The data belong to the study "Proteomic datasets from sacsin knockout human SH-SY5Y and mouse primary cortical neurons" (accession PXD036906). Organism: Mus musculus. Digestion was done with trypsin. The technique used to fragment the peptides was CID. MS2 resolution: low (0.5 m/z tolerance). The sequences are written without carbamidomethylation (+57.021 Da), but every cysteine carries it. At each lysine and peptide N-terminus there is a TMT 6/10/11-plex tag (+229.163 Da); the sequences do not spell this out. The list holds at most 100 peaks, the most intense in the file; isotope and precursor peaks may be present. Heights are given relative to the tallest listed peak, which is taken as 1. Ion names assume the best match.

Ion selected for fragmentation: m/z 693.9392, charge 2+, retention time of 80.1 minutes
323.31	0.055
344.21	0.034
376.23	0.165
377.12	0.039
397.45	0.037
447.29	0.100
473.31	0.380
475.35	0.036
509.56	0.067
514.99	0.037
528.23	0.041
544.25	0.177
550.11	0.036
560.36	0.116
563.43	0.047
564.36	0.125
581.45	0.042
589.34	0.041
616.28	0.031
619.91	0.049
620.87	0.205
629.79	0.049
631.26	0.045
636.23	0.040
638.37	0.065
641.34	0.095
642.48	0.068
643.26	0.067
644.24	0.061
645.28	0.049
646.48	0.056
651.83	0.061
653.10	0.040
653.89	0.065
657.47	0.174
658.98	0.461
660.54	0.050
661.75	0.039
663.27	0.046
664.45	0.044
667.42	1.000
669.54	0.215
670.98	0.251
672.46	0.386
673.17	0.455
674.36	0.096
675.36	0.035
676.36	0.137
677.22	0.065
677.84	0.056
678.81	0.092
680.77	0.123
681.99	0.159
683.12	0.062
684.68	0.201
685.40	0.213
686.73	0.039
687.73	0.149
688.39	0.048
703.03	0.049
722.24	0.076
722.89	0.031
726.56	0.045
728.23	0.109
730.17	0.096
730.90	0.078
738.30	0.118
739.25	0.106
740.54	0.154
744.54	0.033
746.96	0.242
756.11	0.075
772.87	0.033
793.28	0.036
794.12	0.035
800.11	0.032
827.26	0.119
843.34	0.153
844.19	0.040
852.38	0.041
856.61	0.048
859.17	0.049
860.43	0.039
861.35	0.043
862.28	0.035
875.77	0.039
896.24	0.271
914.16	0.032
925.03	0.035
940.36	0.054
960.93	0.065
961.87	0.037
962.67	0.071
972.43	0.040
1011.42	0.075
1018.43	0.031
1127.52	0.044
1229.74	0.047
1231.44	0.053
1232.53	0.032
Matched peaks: y1 +K at 376.23; y2 +A at 447.29; y3 +I at 560.36; y6 +LAV at 843.34; b1 +N at 344.21; b3 +AE at 544.25; b4 +L at 657.47; b5 +A at 728.23; b6 +V at 827.26; b8 +IA at 1011.42; y1 M+1 at 377.12; y6 M+1 at 844.19
Peptide call: NAELAVIAK (near certain)
Monoisotopic mass: 1385.8648 Da | Precursor error: -0.7 ppm | Species: Mus musculus | Residues whose order the peaks leave open: A2-E3